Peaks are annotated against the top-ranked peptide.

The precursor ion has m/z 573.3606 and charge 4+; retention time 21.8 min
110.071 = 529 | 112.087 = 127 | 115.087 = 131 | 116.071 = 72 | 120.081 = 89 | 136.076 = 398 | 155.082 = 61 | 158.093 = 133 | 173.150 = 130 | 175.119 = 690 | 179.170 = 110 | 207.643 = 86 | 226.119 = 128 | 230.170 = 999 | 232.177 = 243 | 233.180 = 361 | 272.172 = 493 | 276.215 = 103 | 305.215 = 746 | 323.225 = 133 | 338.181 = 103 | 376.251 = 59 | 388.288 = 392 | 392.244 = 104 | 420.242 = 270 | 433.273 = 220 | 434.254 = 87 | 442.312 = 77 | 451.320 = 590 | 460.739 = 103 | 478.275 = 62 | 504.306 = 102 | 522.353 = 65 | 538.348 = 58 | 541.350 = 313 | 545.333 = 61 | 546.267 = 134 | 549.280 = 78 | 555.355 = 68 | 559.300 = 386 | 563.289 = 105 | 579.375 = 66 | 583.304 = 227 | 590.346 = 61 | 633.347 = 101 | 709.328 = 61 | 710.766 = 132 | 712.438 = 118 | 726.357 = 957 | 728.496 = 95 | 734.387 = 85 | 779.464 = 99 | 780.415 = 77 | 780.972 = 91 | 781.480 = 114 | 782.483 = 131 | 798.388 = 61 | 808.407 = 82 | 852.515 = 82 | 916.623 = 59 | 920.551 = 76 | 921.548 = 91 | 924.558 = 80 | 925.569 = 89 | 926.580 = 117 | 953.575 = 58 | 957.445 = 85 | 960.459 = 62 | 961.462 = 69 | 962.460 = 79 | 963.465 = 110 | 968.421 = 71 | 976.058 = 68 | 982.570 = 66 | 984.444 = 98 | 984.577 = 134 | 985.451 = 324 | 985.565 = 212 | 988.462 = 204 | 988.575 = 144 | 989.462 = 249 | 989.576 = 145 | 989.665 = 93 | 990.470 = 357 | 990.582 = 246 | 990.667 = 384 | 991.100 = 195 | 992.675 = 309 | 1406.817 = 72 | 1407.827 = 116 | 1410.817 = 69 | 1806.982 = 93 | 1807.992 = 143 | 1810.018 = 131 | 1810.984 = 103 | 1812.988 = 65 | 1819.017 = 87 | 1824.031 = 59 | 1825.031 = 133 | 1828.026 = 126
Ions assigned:
305.215,tag ion
451.320,y1+
433.273,b1+
1407.827,b7+
504.306,b2+
633.347,b3+
442.312,y2++
920.551,b8++
590.346,b5++
Possible peptides: {"[+304.2071]-QAEK[+304.2071]NVEK[+304.2071]K[+304.2071]": "90%"}
Mods: a TMTpro tag on the N-terminus, a TMTpro tag on K4, a TMTpro tag on K8 and a TMTpro tag on K9
Precursor error: -1.3 ppm
Matched intensity: 12%
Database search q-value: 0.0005
Taxon: Homo sapiens
Order taken from the database: K4-N5, V6-E7

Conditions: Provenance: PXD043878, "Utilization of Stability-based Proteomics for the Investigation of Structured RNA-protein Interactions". Sampled organism(s): Homo sapiens. Conditions of this sample: strain: LNCaP; material: nuclear lysate. Enzyme used for proteolysis: trypsin. Data were collected with HCD fragmentation on Orbitrap Exploris 480.